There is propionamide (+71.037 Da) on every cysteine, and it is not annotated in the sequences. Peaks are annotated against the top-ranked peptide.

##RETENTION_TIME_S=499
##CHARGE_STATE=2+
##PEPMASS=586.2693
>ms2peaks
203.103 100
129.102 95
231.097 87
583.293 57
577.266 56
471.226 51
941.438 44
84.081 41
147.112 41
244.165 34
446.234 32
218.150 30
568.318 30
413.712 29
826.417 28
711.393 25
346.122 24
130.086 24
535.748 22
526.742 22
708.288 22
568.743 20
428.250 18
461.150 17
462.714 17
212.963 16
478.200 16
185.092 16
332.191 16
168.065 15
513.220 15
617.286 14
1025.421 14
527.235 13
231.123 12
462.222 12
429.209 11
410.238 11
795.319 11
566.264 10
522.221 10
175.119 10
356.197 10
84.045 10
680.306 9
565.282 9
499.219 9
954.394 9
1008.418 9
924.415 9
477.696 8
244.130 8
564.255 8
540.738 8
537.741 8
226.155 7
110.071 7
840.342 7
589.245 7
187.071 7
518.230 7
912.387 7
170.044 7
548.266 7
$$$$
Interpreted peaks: 147.112 -> y1 +K, 218.150 -> y2 +A, 332.191 -> y3 +N, 446.234 -> y4 +N, 583.293 -> y5 +H, 711.393 -> y6 +K, 356.197 -> y6^2+, 826.417 -> y7 +D, 413.712 -> y7^2+, 941.438 -> y8 +D, 471.226 -> y8^2+, 535.748 -> y9^2+ +E, 231.097 -> b2 +TE, 346.122 -> b3 +D, 461.150 -> b4 +D, 589.245 -> b5 +K, 840.342 -> b7 +HN, 954.394 -> b8 +N, 477.696 -> b8^2+, 1025.421 -> b9 +A, 513.220 -> b9^2+, 129.102 -> y1-H2O, 130.086 -> y1-NH3, 429.209 -> y4-NH3, 566.264 -> y5-NH3, 924.415 -> y8-NH3, 462.222 -> y8-H2O^2+, 462.714 -> y8-NH3^2+, 526.742 -> y9-H2O^2+, 527.235 -> y9-NH3^2+, 708.288 -> b6-H2O, 1008.418 -> b9-NH3, 203.103 -> a2, 577.266 -> parent-H2O^2+, 244.130 -> int. DK, 84.045 -> immonium E-H2O, 84.081 -> immonium K-NH3, 110.071 -> immonium H
First choice: TEDDKHNNAK
Conf.: 0.99
Formula: C46H74N16O20
Monoisotopic mass: 1170.5265 Da
Mass error: -2.1 ppm
Intensity explained: 76%
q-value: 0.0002
Protein's organism: Bos taurus
Cleavage: one end was not made by the enzyme
Residues the ladder does not order: none

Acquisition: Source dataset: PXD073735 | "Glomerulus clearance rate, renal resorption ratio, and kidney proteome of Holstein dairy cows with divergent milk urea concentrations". In terms of species, the sample is from Bos taurus. The sample: strain: German Holstein; material: kidney cortex and medulla; medium: total mixed ration, 15% crude protein. Proteolysis was carried out with trypsin. What were the spectra measured on? Q Exactive HF.